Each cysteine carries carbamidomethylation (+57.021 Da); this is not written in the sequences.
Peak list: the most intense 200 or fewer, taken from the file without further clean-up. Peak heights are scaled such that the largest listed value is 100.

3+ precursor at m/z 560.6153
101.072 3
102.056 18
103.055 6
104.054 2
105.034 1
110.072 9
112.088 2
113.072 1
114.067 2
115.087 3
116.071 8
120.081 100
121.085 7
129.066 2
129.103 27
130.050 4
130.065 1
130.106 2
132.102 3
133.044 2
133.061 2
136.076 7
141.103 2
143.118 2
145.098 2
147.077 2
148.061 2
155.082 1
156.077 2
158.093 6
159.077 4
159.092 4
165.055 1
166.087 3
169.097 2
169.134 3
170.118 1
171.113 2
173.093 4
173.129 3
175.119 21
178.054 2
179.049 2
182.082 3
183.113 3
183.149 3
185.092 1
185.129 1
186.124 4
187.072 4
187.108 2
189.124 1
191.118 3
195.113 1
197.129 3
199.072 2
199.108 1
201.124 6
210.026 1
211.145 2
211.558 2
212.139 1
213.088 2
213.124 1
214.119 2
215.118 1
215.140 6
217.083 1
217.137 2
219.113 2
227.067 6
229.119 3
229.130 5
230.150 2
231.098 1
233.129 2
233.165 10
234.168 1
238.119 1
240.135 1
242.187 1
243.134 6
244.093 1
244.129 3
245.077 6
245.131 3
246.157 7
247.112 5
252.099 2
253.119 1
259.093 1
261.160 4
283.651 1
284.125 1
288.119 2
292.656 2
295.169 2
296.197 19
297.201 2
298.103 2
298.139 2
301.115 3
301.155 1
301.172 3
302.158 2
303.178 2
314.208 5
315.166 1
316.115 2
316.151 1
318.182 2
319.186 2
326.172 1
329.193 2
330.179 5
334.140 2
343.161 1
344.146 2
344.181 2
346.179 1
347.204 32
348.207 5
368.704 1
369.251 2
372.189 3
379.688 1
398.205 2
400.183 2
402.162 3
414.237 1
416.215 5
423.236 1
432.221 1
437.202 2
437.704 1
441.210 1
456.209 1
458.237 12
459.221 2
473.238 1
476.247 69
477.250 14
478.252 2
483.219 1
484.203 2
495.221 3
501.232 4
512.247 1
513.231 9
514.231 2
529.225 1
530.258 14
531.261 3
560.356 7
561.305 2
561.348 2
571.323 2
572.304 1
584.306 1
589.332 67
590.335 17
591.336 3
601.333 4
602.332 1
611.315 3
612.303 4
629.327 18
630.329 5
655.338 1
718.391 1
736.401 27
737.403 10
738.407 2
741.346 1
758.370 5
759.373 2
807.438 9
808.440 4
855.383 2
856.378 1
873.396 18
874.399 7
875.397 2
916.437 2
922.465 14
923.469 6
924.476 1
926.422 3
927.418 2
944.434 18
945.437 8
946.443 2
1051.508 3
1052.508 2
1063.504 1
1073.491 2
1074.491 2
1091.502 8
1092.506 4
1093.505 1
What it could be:
1) KTGENVEDAFLETAR | 99%
Calculated mass: 1678.8162 Da
Intensity explained: 75%
Observed mass: 1678.824 Da
Fragment assignments: 175.12 = y1 | 246.16 = y2 | 347.20 = y3 | 476.25 = y4 | 589.33 = y5 | 295.17 = y5++ | 736.40 = y6 | 368.70 = y6++ | 807.44 = y7 | 922.47 = y8 | 1051.51 = y9 | 230.15 = b2 | 416.22 = b4 | 530.26 = b5 | 629.33 = b6 | 315.17 = b6++ | 758.37 = b7 | 379.69 = b7++ | 873.40 = b8 | 437.20 = b8++ | 944.43 = b9 | 1091.50 = b10 | 158.09 = y1-NH3 | 229.13 = y2-NH3 | 329.19 = y3-H2O | 330.18 = y3-NH3 | 458.24 = y4-H2O | 459.22 = y4-NH3 | 571.32 = y5-H2O | 572.30 = y5-NH3 | 718.39 = y6-H2O | 212.14 = b2-H2O | 213.12 = b2-NH3 | 398.21 = b4-H2O | 512.25 = b5-H2O | 513.23 = b5-NH3 | 611.32 = b6-H2O | 612.30 = b6-NH3 | 741.35 = b7-NH3 | 855.38 = b8-H2O | 926.42 = b9-H2O | 1073.49 = b10-H2O | 601.33 = a6 | 916.44 = a9 | 1063.50 = a10 | 145.10 = internal-TA-CO | 155.08 = internal-TA-H2O | 159.08 = internal-TG | 173.09 = internal-TA | 186.12 = internal-NV-CO | 187.07 = internal-GE | 191.12 = internal-AF-CO | 201.12 = internal-VE-CO | 213.09 = internal-ET-H2O | 214.12 = internal-NV | 215.14 = internal-LE-CO | 217.08 = internal-ED-CO | 219.11 = internal-AF | 227.07 = internal-ED-H2O | 229.12 = internal-VE | 231.10 = internal-ET | 233.17 = internal-FL-CO | 243.13 = internal-LE | 244.09 = internal-EN | 245.08 = internal-ED | 261.16 = internal-FL | 288.12 = internal-TGE | 298.10 = internal-EDA-H2O | 301.12 = internal-GEN | 316.12 = internal-EDA | 326.17 = internal-LET-H2O | 334.14 = internal-DAF | 343.16 = internal-ENV | 344.15 = internal-VED | 344.18 = internal-LET | 400.18 = internal-GENV | 402.16 = internal-TGEN | 102.06 = E immonium | 112.09 = R-NH3 immonium | 120.08 = F immonium | 121.09 = F immonium M+1 | 234.17 = internal-FL-CO M+1 | 348.21 = y3 M+1 | 437.70 = b8++ M+1 | 477.25 = y4 M+1 | 478.25 = y4 M+2 | 514.23 = b5-NH3 M+1 | 531.26 = b5 M+1 | 590.34 = y5 M+1 | 591.34 = y5 M+2 | 602.33 = a6 M+1 | 630.33 = b6 M+1 | 737.40 = y6 M+1 | 738.41 = y6 M+2 | 759.37 = b7 M+1 | 808.44 = y7 M+1 | 874.40 = b8 M+1 | 875.40 = b8 M+2 | 923.47 = y8 M+1 | 924.48 = y8 M+2 | 927.42 = b9-H2O M+1 | 945.44 = b9 M+1 | 946.44 = b9 M+2 | 1052.51 = y9 M+1 | 1074.49 = b10-H2O M+1 | 1092.51 = b10 M+1 | 1093.51 = b10 M+2

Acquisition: Species sampled: Macrostomum lignano. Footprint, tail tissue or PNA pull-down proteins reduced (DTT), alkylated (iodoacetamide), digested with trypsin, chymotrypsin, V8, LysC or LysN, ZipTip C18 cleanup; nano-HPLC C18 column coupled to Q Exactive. The sample: strain: DV1; material: tail tissue; extract: deglycosylated. For digestion, Lys-N was used. The mass spectrometer used was Q Exactive, with HCD as the fragmentation method.